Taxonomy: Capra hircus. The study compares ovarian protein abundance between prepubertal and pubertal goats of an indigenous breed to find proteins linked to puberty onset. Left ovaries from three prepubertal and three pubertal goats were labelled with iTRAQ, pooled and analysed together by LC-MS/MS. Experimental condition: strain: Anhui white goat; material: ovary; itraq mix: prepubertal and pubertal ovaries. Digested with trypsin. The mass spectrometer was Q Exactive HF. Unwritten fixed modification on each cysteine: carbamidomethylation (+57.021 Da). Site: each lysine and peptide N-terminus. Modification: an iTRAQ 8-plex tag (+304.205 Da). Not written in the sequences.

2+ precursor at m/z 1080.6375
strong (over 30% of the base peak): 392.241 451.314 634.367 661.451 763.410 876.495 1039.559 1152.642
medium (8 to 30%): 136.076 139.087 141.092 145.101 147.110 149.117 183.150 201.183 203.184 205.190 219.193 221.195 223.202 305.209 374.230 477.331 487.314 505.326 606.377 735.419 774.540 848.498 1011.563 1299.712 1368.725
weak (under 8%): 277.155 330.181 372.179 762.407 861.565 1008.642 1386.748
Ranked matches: {"SLEEIYLFSLPIK": "almost certain, 99%"}
Modified residues: only the fixed ones; Formula: C89[13C]14H166N20[15N]2O27; Error: -4.6 ppm; Cleavages seen: 11 of 12; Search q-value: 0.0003; Observed mass: 2159.260 Da; Residues the ladder does not order: P11-I12
Peaks accounted for: 451.31 = y1 | 661.45 = y3 | 774.54 = y4 | 861.57 = y5 | 1008.64 = y6 | 392.24 = b1 | 505.33 = b2 | 634.37 = b3 | 763.41 = b4 | 876.50 = b5 | 1039.56 = b6 | 1152.64 = b7 | 1299.71 = b8 | 1386.75 = b9 | 487.31 = b2-H2O | 1368.73 = b9-H2O | 477.33 = a2 | 606.38 = a3 | 735.42 = a4 | 848.50 = a5 | 1011.56 = a6 | 277.16 = IY internal | 136.08 = immonium Y | 305.21 = tag ion